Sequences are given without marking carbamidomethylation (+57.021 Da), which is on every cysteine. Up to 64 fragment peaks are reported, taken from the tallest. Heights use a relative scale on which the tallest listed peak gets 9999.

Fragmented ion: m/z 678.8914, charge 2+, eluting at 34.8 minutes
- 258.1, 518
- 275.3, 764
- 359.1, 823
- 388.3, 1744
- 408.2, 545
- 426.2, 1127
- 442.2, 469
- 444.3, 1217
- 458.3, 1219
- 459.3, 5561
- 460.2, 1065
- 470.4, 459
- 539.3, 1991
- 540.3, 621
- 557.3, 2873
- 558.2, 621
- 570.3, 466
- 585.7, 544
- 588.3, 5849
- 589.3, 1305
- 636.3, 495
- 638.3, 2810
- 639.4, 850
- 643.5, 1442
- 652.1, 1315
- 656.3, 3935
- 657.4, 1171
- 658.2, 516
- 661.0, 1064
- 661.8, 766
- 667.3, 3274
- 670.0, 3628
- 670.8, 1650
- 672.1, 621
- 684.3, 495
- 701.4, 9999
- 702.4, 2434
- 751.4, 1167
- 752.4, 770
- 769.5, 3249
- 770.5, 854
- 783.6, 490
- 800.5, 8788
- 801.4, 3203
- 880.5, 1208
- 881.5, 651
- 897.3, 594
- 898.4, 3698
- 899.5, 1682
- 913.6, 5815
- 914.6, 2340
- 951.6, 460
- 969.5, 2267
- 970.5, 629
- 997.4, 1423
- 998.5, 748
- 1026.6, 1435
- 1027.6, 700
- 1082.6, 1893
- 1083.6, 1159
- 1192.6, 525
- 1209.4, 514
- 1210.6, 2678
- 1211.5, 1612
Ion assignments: 275.3 -> y2 +QK; 388.3 -> y3 +L; 459.3 -> y4 +A; 588.3 -> y5 +E; 701.4 -> y6 +L; 800.5 -> y7 +V; 913.6 -> y8 +L; 1026.6 -> y9 +L; 643.5 -> y12^2+ +N[Deamidated]GS; 444.3 -> b5; 557.3 -> b6 +L; 656.3 -> b7 +V; 769.5 -> b8 +L; 898.4 -> b9 +E; 969.5 -> b10 +A; 1082.6 -> b11 +L; 1210.6 -> b12 +Q; 258.1 -> y2-17; 442.2 -> y4-17; 570.3 -> y5-18; 684.3 -> y6-17; 426.2 -> b5-18; 539.3 -> b6-18; 638.3 -> b7-18; 751.4 -> b8-18; 880.5 -> b9-18; 951.6 -> b10-18; 1192.6 -> b12-18; 670.0 -> parent-18^2+; 460.2 -> y4 iso1; 558.2 -> b6 iso1; 589.3 -> y5 iso1; 639.4 -> b7-18 iso1; 657.4 -> b7 iso1; 702.4 -> y6 iso1; 770.5 -> b8 iso1; 801.4 -> y7 iso1; 899.5 -> b9 iso1; 914.6 -> y8 iso1; 970.5 -> b10 iso1; 1027.6 -> y9 iso1; 1083.6 -> b11 iso1; 1211.5 -> b12 iso1
Peptide call: AN[Deamidated]GSLLVLEALQK
Match probability: 98%
Not ruled out: none found
Molecular formula: C60H105N15O20
Error: +1.6 ppm
Share of listed intensity explained: 84%
Bond coverage: 10 of 12
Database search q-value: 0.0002
Residues whose order the peaks leave open: N2-S4

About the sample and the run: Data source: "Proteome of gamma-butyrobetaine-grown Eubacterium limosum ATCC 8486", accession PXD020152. Organism(s): Eubacterium limosum. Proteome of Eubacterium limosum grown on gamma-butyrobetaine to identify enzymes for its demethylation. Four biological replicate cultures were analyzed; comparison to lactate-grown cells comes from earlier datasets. Sample conditions: strain: ATCC 8486; genome: CP019962.1; material: cells; treatment: gamma-butyrobetaine as growth substrate; dose: 50 mM; medium: defined anaerobic low salt medium. Protein cleavage by trypsin. The measurements were made on Orbitrap Fusion. MS2 resolution: low (0.5 m/z tolerance).